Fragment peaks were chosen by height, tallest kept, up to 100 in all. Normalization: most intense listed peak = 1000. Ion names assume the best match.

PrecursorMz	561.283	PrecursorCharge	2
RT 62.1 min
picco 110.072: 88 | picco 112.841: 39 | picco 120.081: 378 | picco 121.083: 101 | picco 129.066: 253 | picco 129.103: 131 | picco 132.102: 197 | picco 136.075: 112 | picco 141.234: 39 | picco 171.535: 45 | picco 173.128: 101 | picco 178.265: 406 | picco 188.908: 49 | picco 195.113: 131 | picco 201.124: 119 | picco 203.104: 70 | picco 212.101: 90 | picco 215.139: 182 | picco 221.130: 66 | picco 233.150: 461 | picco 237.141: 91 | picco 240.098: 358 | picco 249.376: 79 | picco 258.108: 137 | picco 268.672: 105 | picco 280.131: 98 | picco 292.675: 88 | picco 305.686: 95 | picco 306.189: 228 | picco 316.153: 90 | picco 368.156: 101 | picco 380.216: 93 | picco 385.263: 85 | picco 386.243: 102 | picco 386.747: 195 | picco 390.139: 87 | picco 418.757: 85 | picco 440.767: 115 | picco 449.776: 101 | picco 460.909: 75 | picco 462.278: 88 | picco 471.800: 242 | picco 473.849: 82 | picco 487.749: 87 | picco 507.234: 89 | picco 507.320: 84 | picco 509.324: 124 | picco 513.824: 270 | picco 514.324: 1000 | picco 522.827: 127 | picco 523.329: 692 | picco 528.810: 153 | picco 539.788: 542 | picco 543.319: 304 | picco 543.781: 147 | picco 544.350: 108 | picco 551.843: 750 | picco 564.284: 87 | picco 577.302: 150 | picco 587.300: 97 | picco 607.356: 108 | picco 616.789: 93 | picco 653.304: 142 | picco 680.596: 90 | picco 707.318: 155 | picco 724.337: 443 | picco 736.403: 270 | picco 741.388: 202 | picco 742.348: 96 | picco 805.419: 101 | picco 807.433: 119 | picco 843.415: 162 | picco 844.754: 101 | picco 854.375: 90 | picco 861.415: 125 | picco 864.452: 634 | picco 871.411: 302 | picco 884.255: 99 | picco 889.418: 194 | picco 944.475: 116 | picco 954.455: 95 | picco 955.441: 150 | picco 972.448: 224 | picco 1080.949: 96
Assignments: 120.08: immonium F; 121.08: immonium F isotope; 132.10: y1; 215.14: y2-H2O; 233.15: y2; 240.10: b2-H2O; 258.11: b2; 368.16: b3-H2O; 380.22: y3; 607.36: y5; 653.30: b5-H2O; 724.34: b6-H2O; 736.40: y6; 742.35: b6; 864.45: y7; 871.41: b7-H2O; 889.42: b7; 972.45: b8-H2O
Possible identities: {"EQQERAFTL": "secure, 99%"}
PTMs: none
Molecular formula: C48H76N14O17
Measured neutral mass: 1120.551 Da

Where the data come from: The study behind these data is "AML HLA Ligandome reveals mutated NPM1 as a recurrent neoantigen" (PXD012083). Source organism: Homo sapiens. The sample: clinical group: acute myeloid leukemia; extract: HLA-bound peptides (immunoprecipitation). Protease treatment was omitted before the peptides were measured. Ions fragmented via HCD.